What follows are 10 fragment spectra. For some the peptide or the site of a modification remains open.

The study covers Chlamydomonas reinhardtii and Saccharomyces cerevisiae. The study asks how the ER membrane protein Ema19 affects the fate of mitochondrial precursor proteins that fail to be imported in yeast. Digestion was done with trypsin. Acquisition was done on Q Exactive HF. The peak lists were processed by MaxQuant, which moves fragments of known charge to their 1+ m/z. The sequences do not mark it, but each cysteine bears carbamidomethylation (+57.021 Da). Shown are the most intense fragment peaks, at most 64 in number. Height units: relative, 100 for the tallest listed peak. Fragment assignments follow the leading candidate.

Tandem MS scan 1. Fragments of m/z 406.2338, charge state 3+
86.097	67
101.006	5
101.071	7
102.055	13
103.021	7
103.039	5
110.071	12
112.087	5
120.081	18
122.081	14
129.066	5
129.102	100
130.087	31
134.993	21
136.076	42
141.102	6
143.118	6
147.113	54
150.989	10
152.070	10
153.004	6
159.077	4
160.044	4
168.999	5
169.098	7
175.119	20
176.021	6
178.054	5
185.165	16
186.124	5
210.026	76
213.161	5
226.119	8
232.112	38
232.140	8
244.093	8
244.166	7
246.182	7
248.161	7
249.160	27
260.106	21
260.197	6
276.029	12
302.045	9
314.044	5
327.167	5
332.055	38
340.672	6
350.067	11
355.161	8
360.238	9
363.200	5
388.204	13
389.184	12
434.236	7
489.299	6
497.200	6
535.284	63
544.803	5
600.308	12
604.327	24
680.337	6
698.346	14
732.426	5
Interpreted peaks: 147.11 -> y1 | 260.20 -> y2 | 489.30 -> y5 | 604.33 -> y6 | 732.43 -> y7 | 544.80 -> y10^2 | 129.10 -> y1-18 | 130.09 -> y1-17 | 226.12 -> b2-17 | 355.16 -> b3-17 | 244.09 -> int DGA | 86.10 -> immonium L/I | 102.06 -> immonium E
Rank 1: KNELKDGATIK (prob. 0.90)

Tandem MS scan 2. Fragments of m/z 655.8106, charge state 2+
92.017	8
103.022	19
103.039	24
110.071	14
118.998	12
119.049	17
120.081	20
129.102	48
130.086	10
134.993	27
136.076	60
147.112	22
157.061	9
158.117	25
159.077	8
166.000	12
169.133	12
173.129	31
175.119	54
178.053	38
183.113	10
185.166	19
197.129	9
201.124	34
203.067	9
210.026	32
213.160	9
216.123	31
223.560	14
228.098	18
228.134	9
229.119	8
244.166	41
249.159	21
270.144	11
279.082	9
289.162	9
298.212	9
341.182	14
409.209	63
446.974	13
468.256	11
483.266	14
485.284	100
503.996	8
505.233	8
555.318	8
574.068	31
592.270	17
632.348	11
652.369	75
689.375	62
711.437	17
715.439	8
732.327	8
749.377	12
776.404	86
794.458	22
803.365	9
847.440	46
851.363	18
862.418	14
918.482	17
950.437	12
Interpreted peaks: none
Rank 1: no reliable match

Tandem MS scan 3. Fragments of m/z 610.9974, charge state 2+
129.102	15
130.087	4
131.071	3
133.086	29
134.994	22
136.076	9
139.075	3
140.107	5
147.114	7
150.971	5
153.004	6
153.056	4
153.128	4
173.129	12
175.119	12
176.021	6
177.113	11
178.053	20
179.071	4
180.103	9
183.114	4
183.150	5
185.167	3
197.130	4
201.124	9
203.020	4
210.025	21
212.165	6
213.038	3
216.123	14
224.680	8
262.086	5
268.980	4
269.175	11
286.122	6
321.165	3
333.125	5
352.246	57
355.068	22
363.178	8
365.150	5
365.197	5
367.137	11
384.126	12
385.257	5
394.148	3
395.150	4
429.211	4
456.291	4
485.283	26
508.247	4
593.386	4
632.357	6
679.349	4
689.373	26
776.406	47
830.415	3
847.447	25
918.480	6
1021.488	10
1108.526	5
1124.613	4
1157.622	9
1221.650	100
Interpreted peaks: none
Rank 1: no confident match

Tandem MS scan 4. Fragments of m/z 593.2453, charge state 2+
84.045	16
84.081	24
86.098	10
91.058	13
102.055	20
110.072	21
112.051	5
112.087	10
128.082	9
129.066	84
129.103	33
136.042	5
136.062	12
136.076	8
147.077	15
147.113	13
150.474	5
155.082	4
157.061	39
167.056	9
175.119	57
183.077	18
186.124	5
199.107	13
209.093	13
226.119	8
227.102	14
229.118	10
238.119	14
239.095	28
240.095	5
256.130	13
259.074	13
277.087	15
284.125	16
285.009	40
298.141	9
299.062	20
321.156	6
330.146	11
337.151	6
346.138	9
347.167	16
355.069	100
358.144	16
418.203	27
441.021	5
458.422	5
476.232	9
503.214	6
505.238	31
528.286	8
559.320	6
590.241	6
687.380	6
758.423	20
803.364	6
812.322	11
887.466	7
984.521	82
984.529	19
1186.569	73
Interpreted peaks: none
Rank 1: unidentified

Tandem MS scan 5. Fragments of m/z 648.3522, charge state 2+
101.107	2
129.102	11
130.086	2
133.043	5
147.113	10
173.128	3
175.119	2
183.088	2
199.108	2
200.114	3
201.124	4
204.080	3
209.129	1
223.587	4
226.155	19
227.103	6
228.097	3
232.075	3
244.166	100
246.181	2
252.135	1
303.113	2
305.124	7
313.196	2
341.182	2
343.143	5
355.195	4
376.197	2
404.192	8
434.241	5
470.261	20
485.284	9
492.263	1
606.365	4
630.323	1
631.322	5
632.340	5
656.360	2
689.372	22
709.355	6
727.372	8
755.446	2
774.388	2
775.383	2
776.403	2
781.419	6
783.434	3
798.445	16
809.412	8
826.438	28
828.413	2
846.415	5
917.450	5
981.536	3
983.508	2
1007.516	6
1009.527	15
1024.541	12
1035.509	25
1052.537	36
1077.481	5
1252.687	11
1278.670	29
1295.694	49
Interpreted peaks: none
Rank 1: none found

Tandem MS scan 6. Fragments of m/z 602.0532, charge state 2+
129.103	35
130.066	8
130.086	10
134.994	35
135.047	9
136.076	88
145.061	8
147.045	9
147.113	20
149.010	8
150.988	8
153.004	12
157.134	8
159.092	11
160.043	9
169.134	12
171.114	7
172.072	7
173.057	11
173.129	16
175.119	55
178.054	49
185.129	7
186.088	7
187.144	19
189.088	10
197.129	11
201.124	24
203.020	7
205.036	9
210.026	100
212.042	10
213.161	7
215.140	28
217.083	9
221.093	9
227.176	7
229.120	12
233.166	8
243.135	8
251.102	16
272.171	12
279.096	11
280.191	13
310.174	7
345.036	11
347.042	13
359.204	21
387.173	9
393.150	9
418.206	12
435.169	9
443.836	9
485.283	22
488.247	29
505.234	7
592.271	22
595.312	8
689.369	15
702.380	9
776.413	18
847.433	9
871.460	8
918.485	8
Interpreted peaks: none
Rank 1: unidentified

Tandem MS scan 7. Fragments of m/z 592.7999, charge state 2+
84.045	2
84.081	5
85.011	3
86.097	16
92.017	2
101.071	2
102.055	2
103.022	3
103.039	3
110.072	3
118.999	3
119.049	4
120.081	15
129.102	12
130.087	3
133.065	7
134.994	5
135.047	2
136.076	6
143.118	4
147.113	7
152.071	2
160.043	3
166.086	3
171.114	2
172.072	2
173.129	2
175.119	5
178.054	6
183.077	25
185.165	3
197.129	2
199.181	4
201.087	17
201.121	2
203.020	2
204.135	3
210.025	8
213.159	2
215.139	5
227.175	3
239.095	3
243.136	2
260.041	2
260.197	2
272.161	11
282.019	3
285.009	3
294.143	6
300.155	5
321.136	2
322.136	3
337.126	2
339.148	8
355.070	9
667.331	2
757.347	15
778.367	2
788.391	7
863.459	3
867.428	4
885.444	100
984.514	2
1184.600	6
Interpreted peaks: none
Rank 1: unknown

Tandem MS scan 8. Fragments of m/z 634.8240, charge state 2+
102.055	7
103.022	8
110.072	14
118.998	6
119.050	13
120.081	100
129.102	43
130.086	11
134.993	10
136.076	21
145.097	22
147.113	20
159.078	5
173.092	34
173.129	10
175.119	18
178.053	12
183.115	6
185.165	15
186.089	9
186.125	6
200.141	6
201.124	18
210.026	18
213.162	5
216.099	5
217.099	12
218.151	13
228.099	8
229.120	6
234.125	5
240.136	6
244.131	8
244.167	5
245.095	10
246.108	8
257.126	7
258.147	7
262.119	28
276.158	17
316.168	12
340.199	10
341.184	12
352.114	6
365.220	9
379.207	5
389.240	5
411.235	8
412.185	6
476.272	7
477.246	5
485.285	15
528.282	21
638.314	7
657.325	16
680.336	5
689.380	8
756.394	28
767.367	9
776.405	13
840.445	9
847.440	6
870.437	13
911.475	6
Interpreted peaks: none
Rank 1: unknown

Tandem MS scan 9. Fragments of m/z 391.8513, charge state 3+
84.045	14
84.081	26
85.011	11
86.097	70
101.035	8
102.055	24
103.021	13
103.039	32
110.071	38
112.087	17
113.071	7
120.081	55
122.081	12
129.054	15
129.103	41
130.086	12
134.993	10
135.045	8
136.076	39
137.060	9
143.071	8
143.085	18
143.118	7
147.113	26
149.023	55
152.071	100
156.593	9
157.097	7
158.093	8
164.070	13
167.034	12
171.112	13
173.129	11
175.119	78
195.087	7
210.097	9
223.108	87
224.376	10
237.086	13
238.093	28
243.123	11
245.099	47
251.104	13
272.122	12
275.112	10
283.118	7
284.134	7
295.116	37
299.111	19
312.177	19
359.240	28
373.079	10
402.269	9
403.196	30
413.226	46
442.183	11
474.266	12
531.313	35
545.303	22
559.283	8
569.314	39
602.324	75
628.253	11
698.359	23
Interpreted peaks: none
Rank 1: unidentified

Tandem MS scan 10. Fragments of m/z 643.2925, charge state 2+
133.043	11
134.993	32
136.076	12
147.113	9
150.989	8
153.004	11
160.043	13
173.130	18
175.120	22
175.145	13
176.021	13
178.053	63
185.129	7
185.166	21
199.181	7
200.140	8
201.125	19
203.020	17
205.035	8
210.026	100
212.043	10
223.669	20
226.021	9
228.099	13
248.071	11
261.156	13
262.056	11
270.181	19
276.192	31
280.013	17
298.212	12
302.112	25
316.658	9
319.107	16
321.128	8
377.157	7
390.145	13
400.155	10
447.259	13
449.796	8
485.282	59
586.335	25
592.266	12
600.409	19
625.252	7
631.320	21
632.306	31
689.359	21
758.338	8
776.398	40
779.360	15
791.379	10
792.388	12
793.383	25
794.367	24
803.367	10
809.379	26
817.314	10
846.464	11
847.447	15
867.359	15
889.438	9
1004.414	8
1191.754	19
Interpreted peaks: none
Rank 1: no peptide assigned